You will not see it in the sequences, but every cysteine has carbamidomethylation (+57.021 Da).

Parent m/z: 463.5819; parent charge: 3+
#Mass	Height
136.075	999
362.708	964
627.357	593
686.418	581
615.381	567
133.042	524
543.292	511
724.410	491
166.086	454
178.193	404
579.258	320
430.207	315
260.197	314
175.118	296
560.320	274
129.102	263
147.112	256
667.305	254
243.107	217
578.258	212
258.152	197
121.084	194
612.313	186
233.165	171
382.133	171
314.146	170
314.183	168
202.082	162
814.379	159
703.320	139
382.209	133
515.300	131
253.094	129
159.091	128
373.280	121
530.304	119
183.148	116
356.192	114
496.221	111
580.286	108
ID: KWDICAGNAILK
Assignment confidence: very high
Molecular formula: C62H101N17O17S
Calculated monoisotopic mass: 1387.7282 Da
Precursor error: -3.1 ppm
Matched intensity: 37%
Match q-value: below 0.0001
Protein match: Golgi-resident adenosine 3',5'-bisphosphate 3'-phosphatase (BPNT2, Q9NX62)
Organism: Homo sapiens
Assignments:
y1-H2O 129.102
imm C(cam) 133.042
y1 147.112
imm W 159.091
internal-AGN 243.107
y2 260.197
internal-AGNA 314.146
internal-GNAI 356.192
y3 373.280
b3 430.207
a4 515.300
b4 543.292
y6 615.381
y7 686.418
b5 703.320

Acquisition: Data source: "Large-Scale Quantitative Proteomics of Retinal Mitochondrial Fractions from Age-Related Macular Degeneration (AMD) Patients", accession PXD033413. The origin of the sample is Homo sapiens. Sample conditions: material: retinal pigment epithelium, organelle-enriched fraction; clinical group: no AMD (Minnesota Grading System stage 1). The protease used was trypsin. Mass spectrometer: Orbitrap Fusion Lumos.